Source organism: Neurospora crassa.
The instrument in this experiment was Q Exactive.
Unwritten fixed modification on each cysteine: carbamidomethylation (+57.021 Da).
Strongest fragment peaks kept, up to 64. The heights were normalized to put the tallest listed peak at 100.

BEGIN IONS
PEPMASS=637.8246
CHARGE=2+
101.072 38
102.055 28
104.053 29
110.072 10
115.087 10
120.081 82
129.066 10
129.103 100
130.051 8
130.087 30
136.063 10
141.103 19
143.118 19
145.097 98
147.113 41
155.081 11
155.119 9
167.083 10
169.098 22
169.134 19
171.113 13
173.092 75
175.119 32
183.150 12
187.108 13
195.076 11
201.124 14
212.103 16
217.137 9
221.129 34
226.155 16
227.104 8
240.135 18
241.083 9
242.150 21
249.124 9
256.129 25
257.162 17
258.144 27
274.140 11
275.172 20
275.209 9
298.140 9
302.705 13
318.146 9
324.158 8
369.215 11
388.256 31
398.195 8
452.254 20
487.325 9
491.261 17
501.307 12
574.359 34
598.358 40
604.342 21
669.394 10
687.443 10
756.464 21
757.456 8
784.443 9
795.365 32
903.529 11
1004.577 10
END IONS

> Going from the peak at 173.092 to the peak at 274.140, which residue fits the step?
The distance between the peaks is 101.048, which fits the residue mass of threonine (T), 101.048.

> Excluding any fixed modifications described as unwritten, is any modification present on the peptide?
Yes, the peptide has phosphorylation on S5.

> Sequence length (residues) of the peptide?
The peptide is 11 residues long.

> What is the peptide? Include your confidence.
TATFS(ph)ISVLQK, 0.99

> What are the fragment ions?
* 147.113 = y1
* 275.172 = y2
* 388.256 = y3
* 487.325 = y4
* 574.359 = y5
* 687.443 = y6
* 173.092 = b2
* 274.140 = b3
* 129.103 = y1-H2O
* 130.087 = y1-NH3
* 257.162 = y2-H2O
* 258.144 = y2-NH3
* 756.464 = y7-H3PO4
* 903.529 = y8-H3PO4
* 1004.577 = y9-H3PO4
* 155.081 = b2-H2O
* 256.129 = b3-H2O
* 145.097 = a2
* 169.098 = int. SV-H2O
* 187.108 = int. SV
* 201.124 = int. IS
* 221.129 = int. TF-CO
* 242.150 = int. LQ
* 249.124 = int. TF
* 101.072 = imm. Q
* 120.081 = imm. F
* 757.456 = y7-H3PO4 M+1